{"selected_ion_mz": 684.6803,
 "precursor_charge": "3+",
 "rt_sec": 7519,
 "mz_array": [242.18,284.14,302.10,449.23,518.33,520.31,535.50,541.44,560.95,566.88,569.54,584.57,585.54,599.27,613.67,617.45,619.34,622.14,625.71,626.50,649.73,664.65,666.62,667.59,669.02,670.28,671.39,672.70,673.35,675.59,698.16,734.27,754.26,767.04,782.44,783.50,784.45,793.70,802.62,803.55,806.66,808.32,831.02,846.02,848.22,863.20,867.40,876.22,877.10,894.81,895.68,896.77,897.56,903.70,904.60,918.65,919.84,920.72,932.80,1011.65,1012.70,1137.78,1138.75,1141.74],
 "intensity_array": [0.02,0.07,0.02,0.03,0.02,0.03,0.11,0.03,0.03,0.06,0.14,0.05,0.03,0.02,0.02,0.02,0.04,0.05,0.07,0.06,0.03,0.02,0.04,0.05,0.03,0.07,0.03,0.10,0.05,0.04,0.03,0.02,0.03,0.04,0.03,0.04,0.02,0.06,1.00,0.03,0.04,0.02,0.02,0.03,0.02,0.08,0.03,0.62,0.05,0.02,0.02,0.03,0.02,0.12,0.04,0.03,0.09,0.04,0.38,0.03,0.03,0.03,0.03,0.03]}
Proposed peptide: STIFPNFIGHTFAVYDGR[+10.0083], 0.99
Modified residues: a heavy SILAC label on R18 | Chemical formula: C90[13C]6H136N20[15N]4O26 | Precursor error: +2.5 ppm | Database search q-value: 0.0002 | Protein match: Small ribosomal subunit protein uS19 (rpsS, A6QJ88) | Protein positions: 38-55 | Observed mass: 2051.019 Da
Peaks accounted for: 242.18 = y2 | 284.14 = b3-H2O | 302.10 = b3 | 449.23 = b4 | 520.31 = y4 | 535.50 = y14 3+ | 566.88 = y10 2+ | 619.34 = y5 | 672.70 = b12-H2O 2+ | 767.04 = b14 2+ | 802.62 = y14 2+ | 876.22 = y15 2+ | 903.70 = b8-NH3 | 904.60 = b8-NH3 iso1 | 932.80 = y16 2+

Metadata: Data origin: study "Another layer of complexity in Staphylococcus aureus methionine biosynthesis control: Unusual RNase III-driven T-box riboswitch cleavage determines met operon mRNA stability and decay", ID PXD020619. Sample origin: Staphylococcus aureus subsp. aureus str. Newman. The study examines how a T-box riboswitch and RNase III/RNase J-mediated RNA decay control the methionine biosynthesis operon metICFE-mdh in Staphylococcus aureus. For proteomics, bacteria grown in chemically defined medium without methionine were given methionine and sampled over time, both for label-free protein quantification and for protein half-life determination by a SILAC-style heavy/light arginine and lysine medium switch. The digestion used trypsin. Fragmented using CID. MS2 resolution: low (0.5 m/z tolerance).